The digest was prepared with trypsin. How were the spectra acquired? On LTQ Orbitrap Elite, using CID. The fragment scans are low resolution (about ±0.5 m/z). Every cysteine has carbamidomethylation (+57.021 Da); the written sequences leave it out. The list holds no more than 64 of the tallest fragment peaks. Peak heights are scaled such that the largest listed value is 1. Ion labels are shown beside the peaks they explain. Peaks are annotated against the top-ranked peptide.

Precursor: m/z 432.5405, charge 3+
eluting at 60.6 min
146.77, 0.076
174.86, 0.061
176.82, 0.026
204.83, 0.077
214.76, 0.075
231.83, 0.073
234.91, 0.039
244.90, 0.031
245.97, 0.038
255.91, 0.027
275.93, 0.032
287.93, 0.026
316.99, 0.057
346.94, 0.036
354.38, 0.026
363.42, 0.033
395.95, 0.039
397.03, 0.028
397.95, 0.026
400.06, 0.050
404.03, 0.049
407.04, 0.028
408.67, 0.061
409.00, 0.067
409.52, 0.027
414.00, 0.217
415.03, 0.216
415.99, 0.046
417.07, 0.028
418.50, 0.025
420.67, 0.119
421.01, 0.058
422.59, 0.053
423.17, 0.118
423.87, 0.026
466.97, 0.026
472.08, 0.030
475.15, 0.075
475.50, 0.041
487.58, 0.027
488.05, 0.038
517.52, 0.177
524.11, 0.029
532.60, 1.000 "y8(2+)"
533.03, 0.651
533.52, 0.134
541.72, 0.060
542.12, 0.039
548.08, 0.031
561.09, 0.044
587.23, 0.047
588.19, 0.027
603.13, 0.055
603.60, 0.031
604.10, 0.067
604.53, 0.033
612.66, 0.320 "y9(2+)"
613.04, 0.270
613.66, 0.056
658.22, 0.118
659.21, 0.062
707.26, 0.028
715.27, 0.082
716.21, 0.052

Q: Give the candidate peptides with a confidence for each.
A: ACDLEHYLFK [99%]

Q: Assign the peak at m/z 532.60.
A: At m/z 532.60: y8(2+), corresponding to the last 8 residues (DLEHYLFK), charge 2+.

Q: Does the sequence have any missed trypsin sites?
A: Missed sites: 0.